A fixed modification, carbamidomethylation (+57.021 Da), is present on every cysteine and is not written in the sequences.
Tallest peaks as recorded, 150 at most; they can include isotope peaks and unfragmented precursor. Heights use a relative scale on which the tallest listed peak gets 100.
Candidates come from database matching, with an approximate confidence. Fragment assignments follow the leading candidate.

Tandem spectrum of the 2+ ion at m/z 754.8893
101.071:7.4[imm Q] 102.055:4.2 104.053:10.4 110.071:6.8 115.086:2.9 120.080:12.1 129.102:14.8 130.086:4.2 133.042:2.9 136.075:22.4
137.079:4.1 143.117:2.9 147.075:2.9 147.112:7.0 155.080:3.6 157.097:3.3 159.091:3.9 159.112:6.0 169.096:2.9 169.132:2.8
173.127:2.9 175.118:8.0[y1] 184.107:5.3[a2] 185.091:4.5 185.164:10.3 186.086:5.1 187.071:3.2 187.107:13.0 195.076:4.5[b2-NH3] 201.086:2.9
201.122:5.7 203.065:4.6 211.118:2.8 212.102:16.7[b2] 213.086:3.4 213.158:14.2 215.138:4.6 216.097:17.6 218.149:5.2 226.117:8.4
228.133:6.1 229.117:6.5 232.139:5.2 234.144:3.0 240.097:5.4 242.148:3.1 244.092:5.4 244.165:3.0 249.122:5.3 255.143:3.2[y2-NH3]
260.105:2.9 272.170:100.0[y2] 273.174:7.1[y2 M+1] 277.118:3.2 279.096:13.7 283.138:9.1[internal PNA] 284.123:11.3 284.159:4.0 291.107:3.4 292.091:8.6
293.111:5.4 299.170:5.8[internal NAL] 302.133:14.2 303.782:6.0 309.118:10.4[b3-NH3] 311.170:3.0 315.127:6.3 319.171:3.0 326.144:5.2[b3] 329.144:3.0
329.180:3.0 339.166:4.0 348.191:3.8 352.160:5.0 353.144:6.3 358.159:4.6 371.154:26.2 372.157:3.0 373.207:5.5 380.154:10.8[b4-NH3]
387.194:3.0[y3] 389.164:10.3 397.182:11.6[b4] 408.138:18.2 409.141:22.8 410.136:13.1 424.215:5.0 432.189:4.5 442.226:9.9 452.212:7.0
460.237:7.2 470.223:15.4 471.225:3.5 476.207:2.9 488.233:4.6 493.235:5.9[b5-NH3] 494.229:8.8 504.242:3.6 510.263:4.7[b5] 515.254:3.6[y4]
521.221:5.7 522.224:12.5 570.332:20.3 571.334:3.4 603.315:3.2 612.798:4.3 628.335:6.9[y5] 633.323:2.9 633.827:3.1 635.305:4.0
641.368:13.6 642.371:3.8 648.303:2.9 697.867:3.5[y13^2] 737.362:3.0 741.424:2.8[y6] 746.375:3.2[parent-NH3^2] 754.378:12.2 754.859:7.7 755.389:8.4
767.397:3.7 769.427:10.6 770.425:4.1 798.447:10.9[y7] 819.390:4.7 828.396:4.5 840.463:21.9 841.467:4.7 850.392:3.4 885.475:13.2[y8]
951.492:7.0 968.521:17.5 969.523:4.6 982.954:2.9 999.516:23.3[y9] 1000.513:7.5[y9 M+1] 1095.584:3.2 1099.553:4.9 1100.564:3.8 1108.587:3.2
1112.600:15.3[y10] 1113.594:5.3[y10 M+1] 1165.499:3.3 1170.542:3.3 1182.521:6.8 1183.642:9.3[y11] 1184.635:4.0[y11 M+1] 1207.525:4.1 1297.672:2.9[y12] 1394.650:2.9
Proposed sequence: NPNALNSGLLQDPR (firm)
Chemical formula: C63H105N21O22; Theoretical neutral mass: 1507.7743 Da; Error: -6.8 ppm; Share of listed intensity explained: 29%; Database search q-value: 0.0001; Protein match: Stress-induced-phosphoprotein 1 (LOC116296946, A0A6P8I070); Observed mass: 1507.764 Da

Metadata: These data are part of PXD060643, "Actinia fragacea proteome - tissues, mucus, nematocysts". The biological material was derived from Actinia fragacea. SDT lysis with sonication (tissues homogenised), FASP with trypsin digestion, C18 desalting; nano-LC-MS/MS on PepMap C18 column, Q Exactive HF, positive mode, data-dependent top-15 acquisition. The digesting enzyme was trypsin. Measured on Q Exactive HF (HCD).